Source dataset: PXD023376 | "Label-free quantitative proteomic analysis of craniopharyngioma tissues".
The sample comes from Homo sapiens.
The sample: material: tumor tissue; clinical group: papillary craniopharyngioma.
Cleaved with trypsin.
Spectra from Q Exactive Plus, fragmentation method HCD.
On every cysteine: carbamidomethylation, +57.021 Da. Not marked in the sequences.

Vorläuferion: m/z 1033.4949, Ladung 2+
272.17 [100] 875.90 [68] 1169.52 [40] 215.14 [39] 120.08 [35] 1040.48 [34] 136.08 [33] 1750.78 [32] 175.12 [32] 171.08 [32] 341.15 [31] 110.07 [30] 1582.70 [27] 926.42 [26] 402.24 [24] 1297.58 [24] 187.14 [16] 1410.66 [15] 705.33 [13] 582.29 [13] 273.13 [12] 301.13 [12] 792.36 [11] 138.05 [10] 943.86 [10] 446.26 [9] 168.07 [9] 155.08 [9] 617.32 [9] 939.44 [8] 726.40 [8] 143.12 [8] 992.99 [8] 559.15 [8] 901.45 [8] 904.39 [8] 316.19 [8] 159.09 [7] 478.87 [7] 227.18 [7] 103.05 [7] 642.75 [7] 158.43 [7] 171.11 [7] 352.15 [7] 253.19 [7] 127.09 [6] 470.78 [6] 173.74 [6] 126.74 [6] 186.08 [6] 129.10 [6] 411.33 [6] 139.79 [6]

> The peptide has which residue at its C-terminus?
Residue: arginine (R).

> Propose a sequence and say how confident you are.
- TLTPAGDLQETFSGMDQVR | confident, 99%

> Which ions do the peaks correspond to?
[(175.12, "y1 +R"), (402.24, "y3 +QV"), (705.33, "y6 +GMD"), (792.36, "y7 +S"), (939.44, "y8 +F"), (1040.48, "y9 +T"), (1169.52, "y10 +E"), (1297.58, "y11 +Q"), (1410.66, "y12 +L"), (1582.70, "y14 +GD"), (1750.78, "y16 +PA"), (875.90, "y16^2"), (926.42, "y17^2 +T"), (215.14, "b2 +TL"), (316.19, "b3 +T"), (187.14, "a2"), (341.15, "int(PAGD)"), (582.29, "int(PAGDLQ)"), (120.08, "immonium F")]